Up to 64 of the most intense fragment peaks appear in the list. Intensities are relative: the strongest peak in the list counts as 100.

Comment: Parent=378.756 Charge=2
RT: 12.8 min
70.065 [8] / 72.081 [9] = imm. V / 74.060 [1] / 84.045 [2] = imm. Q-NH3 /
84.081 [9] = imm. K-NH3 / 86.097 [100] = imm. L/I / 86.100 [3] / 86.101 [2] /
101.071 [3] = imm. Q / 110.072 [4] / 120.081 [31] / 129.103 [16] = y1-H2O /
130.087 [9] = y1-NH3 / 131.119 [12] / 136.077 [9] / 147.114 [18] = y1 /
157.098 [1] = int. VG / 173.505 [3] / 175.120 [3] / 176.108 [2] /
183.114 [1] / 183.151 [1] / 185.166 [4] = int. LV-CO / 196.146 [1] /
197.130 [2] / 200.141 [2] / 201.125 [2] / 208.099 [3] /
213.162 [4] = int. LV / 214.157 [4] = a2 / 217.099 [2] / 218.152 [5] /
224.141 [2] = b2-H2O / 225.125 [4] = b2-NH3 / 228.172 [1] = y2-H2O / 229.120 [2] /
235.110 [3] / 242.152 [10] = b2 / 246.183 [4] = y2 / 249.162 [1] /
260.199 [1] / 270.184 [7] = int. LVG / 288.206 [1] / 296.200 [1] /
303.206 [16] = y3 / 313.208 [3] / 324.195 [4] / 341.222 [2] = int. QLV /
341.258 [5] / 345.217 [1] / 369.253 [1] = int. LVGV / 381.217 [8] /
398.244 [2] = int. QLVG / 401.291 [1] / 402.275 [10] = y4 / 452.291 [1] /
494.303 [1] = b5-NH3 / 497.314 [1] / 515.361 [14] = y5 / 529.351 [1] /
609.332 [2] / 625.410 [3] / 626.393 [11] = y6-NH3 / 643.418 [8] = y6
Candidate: IQLVGVK
Match confidence: 99%
Could also be: nothing close
Chemical formula: C35H65N9O9
Calculated mass: 755.4905 Da
Intensity explained: 66%
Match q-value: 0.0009
Order taken from the database: none

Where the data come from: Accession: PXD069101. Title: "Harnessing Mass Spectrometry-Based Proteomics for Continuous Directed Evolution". Sampled organism(s): Saccharomyces cerevisiae. The sample: method: nano C18 LC, Orbitrap Fusion DDA, label-free. The enzyme used for digestion was trypsin. Ions fragmented via HCD.